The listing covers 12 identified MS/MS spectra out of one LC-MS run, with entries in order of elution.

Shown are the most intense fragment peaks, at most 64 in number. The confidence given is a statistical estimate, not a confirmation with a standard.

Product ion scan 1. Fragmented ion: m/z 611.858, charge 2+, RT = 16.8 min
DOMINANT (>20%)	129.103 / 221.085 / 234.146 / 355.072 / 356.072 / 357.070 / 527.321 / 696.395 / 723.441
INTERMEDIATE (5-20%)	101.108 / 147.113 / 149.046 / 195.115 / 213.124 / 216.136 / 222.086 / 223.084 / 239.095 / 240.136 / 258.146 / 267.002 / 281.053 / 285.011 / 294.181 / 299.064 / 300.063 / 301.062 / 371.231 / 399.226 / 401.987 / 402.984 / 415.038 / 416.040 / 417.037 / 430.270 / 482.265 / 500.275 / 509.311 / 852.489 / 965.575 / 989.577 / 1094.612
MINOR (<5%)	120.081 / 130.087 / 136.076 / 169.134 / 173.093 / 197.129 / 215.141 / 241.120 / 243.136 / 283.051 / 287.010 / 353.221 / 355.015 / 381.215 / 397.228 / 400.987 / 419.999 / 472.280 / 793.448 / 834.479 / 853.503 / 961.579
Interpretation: KELEPVPPVSK, 99%
Ions assigned: 101.108 (a1), 129.103 (y1-18), 130.087 (y1-17), 147.113 (y1), 216.136 (y2-18), 234.146 (y2), 240.136 (b2-18), 241.120 (b2-17), 258.146 (b2), 294.181 (internal-PVP), 353.221 (b3-18), 371.231 (b3), 381.215 (internal-PPVS), 397.228 (b7(2+)), 430.270 (y4), 472.280 (a4), 482.265 (b4-18), 500.275 (b4), 509.311 (y5-18), 527.321 (y5), 696.395 (b6), 723.441 (y7), 793.448 (b7), 834.479 (y8-18), 852.489 (y8), 961.579 (a9), 965.575 (y9), 989.577 (b9), 1094.612 (y10)

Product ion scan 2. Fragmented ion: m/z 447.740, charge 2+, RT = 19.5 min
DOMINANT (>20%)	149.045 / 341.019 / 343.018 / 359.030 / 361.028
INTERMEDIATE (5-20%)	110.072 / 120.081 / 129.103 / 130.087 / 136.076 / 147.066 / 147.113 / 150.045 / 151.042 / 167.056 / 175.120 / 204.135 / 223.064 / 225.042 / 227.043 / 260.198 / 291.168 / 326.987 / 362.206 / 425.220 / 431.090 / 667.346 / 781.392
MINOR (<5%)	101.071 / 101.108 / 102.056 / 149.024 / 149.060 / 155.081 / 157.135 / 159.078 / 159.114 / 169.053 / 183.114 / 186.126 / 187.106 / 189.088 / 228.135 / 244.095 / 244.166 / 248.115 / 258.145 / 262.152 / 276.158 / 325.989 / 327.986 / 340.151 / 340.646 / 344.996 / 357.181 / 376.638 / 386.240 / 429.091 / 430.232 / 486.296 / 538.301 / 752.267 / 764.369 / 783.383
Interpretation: LNELYSR, 90%
Ions assigned: 102.056 (Imm-E), 136.076 (Imm-Y), 175.120 (y1), 228.135 (b2), 262.152 (y2), 340.151 (b3-17), 357.181 (b3), 425.220 (y3), 538.301 (y4), 667.346 (y5), 764.369 (y6-17), 781.392 (y6)

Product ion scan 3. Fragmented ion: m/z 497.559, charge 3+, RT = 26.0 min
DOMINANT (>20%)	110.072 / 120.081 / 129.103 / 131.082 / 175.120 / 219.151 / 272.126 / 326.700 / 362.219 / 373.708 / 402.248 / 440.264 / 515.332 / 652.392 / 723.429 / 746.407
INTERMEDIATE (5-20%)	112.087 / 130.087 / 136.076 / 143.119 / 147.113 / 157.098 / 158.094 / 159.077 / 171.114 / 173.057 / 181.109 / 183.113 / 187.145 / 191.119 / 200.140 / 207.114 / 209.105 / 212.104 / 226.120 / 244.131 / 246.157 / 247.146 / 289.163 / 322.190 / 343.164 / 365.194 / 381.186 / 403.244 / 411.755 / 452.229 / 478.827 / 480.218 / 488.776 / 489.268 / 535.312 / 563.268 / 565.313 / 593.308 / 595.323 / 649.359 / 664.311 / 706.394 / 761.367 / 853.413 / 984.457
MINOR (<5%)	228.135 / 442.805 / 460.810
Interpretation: SAFSNMEEYKER, 90%
Ions assigned: 112.087 (Imm-R-17), 120.081 (Imm-F), 131.082 (a2), 136.076 (Imm-Y), 158.094 (y1-17), 159.077 (b2), 175.120 (y1), 289.163 (y4-18(2+)), 595.323 (y4), 853.413 (y6), 984.457 (y7)

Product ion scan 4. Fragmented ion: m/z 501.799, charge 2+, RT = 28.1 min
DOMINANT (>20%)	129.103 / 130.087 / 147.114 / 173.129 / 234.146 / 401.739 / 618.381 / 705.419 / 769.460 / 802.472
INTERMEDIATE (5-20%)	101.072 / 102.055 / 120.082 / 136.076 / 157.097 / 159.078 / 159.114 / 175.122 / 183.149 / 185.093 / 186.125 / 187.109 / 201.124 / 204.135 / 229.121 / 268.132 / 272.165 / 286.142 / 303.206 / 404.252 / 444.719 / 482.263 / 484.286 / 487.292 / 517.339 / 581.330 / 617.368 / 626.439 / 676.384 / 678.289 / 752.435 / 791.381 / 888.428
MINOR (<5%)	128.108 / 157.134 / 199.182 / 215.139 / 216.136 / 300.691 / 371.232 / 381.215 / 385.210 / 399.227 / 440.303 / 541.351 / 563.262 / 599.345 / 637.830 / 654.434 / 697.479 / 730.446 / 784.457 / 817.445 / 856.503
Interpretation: SIPSTITVGK, 99%
Ions assigned: 129.103 (y1-18), 130.087 (y1-17), 147.114 (y1), 157.097 (internal-VG), 173.129 (a2), 185.093 (internal-PS), 186.125 (y2-18), 187.109 (y2-17), 201.124 (b2), 204.135 (y2), 215.139 (internal-TI), 268.132 (internal-PST-18), 286.142 (internal-PST), 300.691 (y6-18(2+)), 303.206 (y3), 371.232 (internal-ITVG), 385.210 (b4), 399.227 (internal-IPST), 401.739 (y8(2+)), 404.252 (y4), 517.339 (y5), 581.330 (b6-18), 599.345 (b6), 618.381 (y6), 705.419 (y7), 784.457 (y8-18), 802.472 (y8)

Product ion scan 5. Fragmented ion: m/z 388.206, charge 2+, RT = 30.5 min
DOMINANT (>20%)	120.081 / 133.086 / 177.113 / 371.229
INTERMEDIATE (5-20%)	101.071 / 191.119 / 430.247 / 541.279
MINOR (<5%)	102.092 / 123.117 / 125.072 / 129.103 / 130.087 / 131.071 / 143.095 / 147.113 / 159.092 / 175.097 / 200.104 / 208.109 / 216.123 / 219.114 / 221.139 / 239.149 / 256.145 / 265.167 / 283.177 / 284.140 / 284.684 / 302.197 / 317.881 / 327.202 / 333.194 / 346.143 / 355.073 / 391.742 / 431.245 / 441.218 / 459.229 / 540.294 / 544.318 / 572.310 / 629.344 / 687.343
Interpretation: IPTM[Oxidation]LNA, 90%
Ions assigned: 441.218 (b4-18), 459.229 (b4), 544.318 (a5), 572.310 (b5)

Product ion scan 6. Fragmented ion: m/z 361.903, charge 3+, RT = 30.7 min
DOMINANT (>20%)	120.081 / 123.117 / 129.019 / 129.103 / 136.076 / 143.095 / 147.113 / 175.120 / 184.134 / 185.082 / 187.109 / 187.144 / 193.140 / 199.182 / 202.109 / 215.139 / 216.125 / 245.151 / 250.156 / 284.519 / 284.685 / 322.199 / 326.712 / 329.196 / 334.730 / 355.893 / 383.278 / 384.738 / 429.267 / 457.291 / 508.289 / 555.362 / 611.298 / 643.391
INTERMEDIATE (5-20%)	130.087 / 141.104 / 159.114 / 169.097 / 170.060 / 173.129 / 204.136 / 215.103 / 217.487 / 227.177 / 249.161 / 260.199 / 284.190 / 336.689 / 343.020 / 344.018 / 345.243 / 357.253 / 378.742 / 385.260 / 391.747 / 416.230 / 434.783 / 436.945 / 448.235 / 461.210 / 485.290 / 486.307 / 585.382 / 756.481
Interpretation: LLTLSVKPGR, 99%
Ions assigned: 175.120 (y1), 199.182 (a2), 227.177 (b2), 322.199 (y6(2+)), 329.196 (y3), 378.742 (y7(2+)), 429.267 (y8(2+)), 457.291 (y4), 643.391 (y6), 756.481 (y7)

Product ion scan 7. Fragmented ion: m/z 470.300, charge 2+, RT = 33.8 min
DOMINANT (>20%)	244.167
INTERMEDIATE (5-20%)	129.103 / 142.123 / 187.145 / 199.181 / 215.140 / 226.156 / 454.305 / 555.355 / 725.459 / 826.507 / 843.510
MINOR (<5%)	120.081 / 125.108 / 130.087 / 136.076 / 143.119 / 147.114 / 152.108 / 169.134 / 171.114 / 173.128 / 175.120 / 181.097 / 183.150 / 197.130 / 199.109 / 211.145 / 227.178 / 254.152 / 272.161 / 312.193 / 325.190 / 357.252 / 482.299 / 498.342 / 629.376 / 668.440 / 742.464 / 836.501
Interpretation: LTGITPLPK, 99%
Ions assigned: 129.103 (y1-18), 130.087 (y1-17), 143.119 (internal-GI-28), 147.114 (y1), 171.114 (internal-GI), 181.097 (internal-TP-18), 183.150 (internal-PL-28), 187.145 (a2), 197.130 (b2-18), 199.109 (internal-TP), 211.145 (internal-PL), 215.140 (b2), 226.156 (y2-18), 244.167 (y2), 254.152 (b3-18), 272.161 (b3), 312.193 (internal-ITP), 357.252 (y3), 454.305 (y4), 555.355 (y5), 668.440 (y6), 725.459 (y7), 826.507 (y8)

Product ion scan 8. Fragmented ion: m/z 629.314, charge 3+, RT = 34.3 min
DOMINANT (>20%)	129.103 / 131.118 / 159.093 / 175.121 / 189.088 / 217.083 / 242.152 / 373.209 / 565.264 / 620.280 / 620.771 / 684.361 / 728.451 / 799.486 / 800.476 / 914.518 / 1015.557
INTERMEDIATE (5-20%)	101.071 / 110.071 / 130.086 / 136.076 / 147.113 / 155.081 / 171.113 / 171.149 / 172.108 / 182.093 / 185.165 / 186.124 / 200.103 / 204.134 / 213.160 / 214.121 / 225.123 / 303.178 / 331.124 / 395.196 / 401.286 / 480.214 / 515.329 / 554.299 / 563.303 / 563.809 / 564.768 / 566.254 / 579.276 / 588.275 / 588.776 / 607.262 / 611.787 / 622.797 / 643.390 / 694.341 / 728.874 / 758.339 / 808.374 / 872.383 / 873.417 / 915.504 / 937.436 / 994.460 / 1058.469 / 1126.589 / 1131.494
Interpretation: SENVIVLGHDGSVVEM[Oxidation]GK, 90%
Ions assigned: 110.071 (Imm-H), 129.103 (y1-18), 130.086 (y1-17), 147.113 (y1), 186.124 (y2-18), 189.088 (a2), 204.134 (y2), 217.083 (b2), 331.124 (b3), 480.214 (y4), 566.254 (y11(2+)), 579.276 (y5), 622.797 (y12(2+)), 728.874 (y14(2+)), 937.436 (y9), 1131.494 (y11)

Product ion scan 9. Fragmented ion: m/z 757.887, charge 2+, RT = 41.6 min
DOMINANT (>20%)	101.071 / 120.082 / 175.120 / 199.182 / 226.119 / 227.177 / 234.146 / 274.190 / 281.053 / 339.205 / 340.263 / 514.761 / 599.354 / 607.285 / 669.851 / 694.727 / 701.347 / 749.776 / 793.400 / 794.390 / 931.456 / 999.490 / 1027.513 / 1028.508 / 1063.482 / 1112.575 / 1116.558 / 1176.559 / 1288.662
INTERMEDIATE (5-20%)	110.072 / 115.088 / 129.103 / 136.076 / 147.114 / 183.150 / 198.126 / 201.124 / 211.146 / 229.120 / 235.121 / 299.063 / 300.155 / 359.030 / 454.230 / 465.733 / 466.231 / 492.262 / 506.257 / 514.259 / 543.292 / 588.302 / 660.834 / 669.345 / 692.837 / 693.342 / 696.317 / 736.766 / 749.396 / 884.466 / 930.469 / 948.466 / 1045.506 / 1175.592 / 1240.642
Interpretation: LPQLDNNIDVM[Oxidation]AR, 99%
Ions assigned: 101.071 (Imm-Q), 175.120 (y1), 183.150 (a2), 211.146 (b2), 339.205 (b3), 465.733 (y8-18(2+)), 492.262 (y4), 543.292 (y5-64), 607.285 (y5), 669.345 (y12-64(2+)), 669.851 (y12-64(2+) 13C), 692.837 (y12-17(2+)), 693.342 (y12-17(2+) 13C), 701.347 (y12(2+)), 884.466 (y8-64), 930.469 (y8-18), 948.466 (y8), 999.490 (y9-64), 1063.482 (y9), 1112.575 (y10-64), 1176.559 (y10), 1240.642 (y11-64)

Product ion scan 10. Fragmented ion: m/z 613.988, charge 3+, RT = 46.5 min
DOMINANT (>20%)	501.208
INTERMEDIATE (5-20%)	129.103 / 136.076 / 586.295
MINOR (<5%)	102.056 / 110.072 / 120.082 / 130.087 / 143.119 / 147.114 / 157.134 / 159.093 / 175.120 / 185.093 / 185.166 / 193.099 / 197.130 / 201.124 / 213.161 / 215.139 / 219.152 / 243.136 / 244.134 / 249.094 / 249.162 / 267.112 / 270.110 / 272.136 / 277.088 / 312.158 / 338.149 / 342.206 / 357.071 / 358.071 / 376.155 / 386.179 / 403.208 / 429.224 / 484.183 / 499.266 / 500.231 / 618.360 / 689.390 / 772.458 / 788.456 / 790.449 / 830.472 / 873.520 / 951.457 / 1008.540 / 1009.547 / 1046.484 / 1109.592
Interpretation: M[Oxidation]EVIELTGYVAEDKVK, 90%
Ions assigned: 102.056 (Imm-E), 129.103 (y1-18), 130.087 (y1-17), 136.076 (Imm-Y), 147.114 (y1), 249.094 (a2), 277.088 (b2), 312.158 (b3-64), 376.155 (b3), 689.390 (y6), 788.456 (y7), 1008.540 (y9), 1109.592 (y10)

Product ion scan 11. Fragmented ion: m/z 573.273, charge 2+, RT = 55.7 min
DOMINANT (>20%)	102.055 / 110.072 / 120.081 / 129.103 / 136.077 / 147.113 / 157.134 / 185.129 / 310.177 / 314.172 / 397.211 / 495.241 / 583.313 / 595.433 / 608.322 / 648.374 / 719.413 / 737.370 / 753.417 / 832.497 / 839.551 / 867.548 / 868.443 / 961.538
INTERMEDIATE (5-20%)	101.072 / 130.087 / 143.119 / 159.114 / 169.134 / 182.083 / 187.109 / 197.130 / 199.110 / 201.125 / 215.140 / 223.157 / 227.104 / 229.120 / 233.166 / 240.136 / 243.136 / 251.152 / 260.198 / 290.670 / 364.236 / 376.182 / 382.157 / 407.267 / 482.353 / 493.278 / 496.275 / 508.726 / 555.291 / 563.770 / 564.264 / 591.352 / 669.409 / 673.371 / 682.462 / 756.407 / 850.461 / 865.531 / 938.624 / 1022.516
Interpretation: IHLPM[Oxidation]EDM[Oxidation]K, 90%
Ions assigned: 102.055 (Imm-E), 110.072 (Imm-H), 129.103 (y1-18), 130.087 (y1-17), 147.113 (y1), 223.157 (a2), 251.152 (b2), 364.236 (b3), 564.264 (precursor-18(2+)), 608.322 (b5), 673.371 (b6-64), 737.370 (b6)
Likely also present: ALELAGPSFIK/2 at m/z 573.34, with 185.129 (b2), 260.198 (y2), 314.172 (b3), 407.267 (y3), 591.352 (y5), 648.374 (y6), 719.413 (y7), 832.497 (y8), 961.538 (y9)

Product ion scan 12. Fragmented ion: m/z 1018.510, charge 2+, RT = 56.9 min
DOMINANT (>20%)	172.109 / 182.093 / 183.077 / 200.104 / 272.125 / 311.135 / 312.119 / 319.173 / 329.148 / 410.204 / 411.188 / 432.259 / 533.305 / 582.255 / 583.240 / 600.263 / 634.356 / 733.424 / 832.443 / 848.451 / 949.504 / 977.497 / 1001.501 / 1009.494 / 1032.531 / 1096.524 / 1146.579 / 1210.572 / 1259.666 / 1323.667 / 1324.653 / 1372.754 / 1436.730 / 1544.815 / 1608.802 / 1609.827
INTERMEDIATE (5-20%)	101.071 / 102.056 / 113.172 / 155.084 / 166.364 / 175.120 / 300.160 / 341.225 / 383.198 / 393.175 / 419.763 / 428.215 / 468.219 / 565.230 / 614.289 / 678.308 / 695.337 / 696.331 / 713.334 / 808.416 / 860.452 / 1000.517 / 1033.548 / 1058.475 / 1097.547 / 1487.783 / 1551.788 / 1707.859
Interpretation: QAEVGDILNM[Oxidation]TDVTTLGSR, 99%
Ions assigned: 101.071 (a1), 102.056 (Imm-E), 172.109 (a2), 175.120 (y1), 182.093 (b2-18), 183.077 (b2-17), 200.104 (b2), 272.125 (internal-VGD), 311.135 (b3-18), 312.119 (b3-17), 319.173 (y3), 329.148 (b3), 410.204 (b4-18), 411.188 (b4-17), 428.215 (b4), 432.259 (y4), 533.305 (y5), 582.255 (b6-18), 583.240 (b6-17), 600.263 (b6), 634.356 (y6), 695.337 (b7-18), 696.331 (b7-17), 733.424 (y7), 808.416 (b8-18), 848.451 (y8), 949.504 (y9), 1009.494 (precursor-18(2+)), 1032.531 (y10-64), 1096.524 (y10), 1146.579 (y11-64), 1210.572 (y11), 1259.666 (y12-64), 1323.667 (y12), 1372.754 (y13-64), 1436.730 (y13), 1487.783 (y14-64), 1551.788 (y14), 1608.802 (y15), 1707.859 (y16)

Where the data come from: Origin (species): Saccharomyces cerevisiae. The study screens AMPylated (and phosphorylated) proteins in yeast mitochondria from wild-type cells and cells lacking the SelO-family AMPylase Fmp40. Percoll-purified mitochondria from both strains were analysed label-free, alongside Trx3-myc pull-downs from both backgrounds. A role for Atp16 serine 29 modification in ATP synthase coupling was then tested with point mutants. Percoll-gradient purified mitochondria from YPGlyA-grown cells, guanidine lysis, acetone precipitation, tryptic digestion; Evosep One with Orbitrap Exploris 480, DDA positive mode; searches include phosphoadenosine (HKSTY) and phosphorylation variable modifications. Sample details: material: mitochondria; genotype: fmp40 deletion; method: Orbitrap Exploris 480, DDA positive mode. The protein sample was treated with trypsin for digestion. The peptide ions were fragmented by HCD.